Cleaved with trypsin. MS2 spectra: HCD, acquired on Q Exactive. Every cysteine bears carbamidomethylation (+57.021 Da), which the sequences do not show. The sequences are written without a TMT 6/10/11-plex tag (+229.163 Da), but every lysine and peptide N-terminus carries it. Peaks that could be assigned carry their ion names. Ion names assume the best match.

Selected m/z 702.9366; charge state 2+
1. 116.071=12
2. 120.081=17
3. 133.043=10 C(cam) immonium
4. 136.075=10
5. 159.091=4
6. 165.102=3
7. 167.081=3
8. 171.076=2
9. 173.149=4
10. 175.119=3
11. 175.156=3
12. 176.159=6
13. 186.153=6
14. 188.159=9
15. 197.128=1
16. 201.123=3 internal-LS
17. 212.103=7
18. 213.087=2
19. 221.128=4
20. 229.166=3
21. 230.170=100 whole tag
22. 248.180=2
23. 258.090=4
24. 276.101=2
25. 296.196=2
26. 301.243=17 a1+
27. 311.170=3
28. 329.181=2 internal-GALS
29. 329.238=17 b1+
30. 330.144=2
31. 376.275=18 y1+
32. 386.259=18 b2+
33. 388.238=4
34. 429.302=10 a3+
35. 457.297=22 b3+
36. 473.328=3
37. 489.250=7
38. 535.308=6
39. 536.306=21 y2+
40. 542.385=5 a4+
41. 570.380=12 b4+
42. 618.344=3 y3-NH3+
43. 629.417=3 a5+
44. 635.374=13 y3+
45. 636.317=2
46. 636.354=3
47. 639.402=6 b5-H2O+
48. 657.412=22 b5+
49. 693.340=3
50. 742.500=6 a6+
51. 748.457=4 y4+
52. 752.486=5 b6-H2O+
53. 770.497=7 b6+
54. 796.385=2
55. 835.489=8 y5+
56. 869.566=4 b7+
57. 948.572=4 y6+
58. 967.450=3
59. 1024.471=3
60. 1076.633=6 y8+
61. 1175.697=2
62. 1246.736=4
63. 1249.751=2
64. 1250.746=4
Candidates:
#1 VGALSIVCK (0.99)
PTMs: only the fixed ones | Calculated monoisotopic mass: 1403.8576 Da | Matched intensity: 68% | Measured neutral mass: 1403.859 Da | Stretches of unproven order: none